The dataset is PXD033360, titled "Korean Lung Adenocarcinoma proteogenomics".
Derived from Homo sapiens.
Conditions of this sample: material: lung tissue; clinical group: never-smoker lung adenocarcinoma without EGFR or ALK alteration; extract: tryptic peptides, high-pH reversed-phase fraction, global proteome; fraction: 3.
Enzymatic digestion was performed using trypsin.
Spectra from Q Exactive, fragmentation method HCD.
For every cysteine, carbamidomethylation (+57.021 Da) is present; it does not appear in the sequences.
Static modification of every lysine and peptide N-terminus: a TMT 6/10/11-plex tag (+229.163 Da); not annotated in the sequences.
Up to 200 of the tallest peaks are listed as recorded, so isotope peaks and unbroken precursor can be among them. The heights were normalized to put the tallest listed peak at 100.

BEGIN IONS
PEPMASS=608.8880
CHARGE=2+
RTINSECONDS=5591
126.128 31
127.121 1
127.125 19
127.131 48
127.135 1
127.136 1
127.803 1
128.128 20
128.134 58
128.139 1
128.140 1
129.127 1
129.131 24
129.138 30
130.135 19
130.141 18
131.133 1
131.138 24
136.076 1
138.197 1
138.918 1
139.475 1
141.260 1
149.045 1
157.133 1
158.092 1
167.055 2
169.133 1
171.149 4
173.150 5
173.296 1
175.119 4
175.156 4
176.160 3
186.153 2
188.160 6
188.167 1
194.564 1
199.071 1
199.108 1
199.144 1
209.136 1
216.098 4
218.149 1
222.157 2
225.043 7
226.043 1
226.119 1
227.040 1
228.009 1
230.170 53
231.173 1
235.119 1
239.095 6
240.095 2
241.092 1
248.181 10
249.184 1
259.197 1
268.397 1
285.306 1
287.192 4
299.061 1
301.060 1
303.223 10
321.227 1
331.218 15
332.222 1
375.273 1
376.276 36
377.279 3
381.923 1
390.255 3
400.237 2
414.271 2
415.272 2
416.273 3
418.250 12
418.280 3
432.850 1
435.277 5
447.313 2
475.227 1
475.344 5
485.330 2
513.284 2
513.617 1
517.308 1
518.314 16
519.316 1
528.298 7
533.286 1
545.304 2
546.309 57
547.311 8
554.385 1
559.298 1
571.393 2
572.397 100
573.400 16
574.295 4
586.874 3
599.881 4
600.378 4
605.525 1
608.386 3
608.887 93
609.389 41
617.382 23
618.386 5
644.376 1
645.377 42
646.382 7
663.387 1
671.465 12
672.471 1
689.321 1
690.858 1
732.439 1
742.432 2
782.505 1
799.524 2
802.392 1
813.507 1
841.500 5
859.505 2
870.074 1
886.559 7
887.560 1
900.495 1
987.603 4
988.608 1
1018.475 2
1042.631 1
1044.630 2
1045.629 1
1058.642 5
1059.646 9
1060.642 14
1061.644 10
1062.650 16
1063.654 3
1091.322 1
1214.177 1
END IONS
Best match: TSQVPVK
Estimated probability: 0.99
Modifications: only the fixed ones | Chemical formula: C49[13C]8H99N11[15N]2O15 | Calculated monoisotopic mass: 1215.7593 Da | Mass error: +1.8 ppm | Matched intensity: 81% | Bonds covered: 6 of 6 | Protein match: BTB/POZ domain-containing protein KCTD5 (KCTD5, Q9NXV2) | Organism: Homo sapiens | Measured neutral mass: 1215.761 Da
Ion assignments:
y3 572.397
parent++ 608.887
reporter 128.134
b3 546.309
cleaved tag 230.170
reporter 127.131
b4 645.377
parent++ isotope 609.389
y1 376.276
reporter 126.128
reporter 129.138
reporter 131.138
reporter 129.131
a4 617.382
reporter 128.128
reporter 127.125
reporter 130.135
reporter 130.141
a3 518.314
y3 isotope 573.400
b1 331.218
b2 418.250
y4 671.465
a1 303.223
b3 isotope 547.311
b3-H2O 528.298
y6 886.559
b4 isotope 646.382
b6 841.500
a4 isotope 618.386
y2 475.344
int. SQ 216.098
parent-NH3++ 600.378
parent-H2O++ 599.881
a2 390.255
y1 isotope 377.279
b2-H2O 400.237
y5 799.524
b5 742.432
y6 isotope 887.560
a6 813.507
cleaved tag isotope 231.173
reporter 127.121
y5-NH3 782.505
y4 isotope 672.471
b1 isotope 332.222
y3-H2O 554.385
a3 isotope 519.316
reporter 129.127
reporter 127.136
reporter 128.139
reporter 131.133
reporter 128.140
reporter 127.135